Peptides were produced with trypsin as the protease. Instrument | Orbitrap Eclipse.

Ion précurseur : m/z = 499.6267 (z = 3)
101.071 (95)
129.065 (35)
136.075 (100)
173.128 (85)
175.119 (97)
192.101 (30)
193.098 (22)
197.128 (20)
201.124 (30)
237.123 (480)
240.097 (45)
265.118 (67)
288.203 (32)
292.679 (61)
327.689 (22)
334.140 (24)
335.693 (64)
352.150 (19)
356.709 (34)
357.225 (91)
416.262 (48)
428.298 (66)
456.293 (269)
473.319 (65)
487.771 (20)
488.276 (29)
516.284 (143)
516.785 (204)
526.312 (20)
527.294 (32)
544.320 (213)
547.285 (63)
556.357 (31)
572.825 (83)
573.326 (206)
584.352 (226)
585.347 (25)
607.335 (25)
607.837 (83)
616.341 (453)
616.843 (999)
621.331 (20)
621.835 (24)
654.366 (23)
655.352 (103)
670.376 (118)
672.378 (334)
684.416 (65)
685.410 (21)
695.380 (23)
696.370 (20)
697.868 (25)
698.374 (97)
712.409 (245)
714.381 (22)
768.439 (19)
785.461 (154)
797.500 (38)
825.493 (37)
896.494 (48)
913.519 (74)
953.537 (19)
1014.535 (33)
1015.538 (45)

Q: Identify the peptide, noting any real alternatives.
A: RVTVQQLQQQIR (confident, 99%)

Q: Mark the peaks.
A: 101.07 imm. Q; 175.12 y1; 288.20 y2; 292.68 b5++; 356.71 b6++; 357.23 b3; 416.26 y3; 428.30 a4; 456.29 b4; 526.31 y4-H2O; 527.29 y4-NH3; 544.32 y4; 556.36 a5; 584.35 b5; 655.35 y5-NH3; 672.38 y5; 684.42 a6; 695.38 b6-NH3; 712.41 b6; 768.44 y6-NH3; 785.46 y6; 797.50 a7; 825.49 b7; 896.49 y7-NH3; 913.52 y7

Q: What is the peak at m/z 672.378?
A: Ion: y5. m/z: 672.378. Corresponds to the last 5 residues (QQQIR), charge 1+.

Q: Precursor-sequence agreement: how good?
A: Theory gives m/z 499.6267; the error is then 0.0 ppm.

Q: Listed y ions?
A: y1, y2, y3, y4, y5, y6 and y7.